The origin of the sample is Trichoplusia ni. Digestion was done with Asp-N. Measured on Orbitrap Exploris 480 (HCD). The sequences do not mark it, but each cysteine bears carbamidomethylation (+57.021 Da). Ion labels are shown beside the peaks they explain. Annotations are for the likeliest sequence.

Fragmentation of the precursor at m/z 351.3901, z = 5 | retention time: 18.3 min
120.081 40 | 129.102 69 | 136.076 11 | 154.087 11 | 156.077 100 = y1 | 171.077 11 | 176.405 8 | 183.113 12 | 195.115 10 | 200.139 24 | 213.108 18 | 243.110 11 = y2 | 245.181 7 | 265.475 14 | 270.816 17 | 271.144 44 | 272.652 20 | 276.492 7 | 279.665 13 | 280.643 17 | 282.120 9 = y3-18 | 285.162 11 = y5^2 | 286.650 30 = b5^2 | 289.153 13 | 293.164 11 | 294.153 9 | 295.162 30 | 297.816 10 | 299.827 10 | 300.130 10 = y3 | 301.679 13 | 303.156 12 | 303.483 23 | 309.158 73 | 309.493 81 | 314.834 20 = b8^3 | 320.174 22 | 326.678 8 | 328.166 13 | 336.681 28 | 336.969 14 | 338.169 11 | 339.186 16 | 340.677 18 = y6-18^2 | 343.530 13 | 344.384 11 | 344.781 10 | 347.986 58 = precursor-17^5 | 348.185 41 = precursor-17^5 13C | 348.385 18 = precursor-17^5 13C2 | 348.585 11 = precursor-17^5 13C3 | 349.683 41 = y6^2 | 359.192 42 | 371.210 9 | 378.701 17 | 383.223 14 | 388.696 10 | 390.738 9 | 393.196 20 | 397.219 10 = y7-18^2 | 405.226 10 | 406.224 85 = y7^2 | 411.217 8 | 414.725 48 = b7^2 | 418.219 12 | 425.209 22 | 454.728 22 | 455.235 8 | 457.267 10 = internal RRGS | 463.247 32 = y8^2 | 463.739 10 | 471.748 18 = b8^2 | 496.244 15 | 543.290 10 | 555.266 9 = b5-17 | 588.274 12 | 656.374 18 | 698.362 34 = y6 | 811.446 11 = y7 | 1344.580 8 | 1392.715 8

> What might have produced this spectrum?
DRRGSQKNIERIGSH
Match confidence: secure

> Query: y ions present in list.
y1, y2, y3, y5, y6, y7 and y8.